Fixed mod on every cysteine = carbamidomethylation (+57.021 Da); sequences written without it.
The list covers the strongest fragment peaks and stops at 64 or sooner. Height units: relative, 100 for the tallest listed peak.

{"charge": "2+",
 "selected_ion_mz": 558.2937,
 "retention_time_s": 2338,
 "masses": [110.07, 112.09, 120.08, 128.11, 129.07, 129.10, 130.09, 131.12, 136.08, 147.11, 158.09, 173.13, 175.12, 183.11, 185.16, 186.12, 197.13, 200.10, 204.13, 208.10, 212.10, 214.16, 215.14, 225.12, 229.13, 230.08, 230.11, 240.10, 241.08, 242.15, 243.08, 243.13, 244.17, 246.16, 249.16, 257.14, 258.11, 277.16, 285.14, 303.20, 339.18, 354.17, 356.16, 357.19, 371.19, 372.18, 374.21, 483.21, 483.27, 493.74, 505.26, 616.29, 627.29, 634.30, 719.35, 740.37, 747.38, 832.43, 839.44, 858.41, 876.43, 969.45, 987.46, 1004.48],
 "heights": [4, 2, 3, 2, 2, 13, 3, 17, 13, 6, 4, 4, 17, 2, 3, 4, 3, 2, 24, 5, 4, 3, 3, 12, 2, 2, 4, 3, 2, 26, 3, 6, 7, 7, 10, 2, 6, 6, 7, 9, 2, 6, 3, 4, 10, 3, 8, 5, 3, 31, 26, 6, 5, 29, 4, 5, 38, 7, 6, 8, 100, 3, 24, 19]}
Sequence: (pyro)-QKELEMARK
Probability correct: 40%
Alternatives: YLVIDEAHR, 15%; something unlisted, 45%
More than one peptide fits the precursor and some of the fragments.
Annotation (top candidate):
Imm-R-NH3: 112.09
y1-H2O+: 129.10
y1-NH3+: 130.09
y1+: 147.11
y6++: 374.21

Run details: Sample organism: Homo sapiens. Recorded for this sample: clinical group: histologically normal; time: adult; material: natural killer cells; extract: SDS-PAGE gel protein fractionation; method: gel fractionation, LTQ Orbitrap Elite; fraction: 12. Peptides were generated by digestion with trypsin. The data were collected using HCD fragmentation.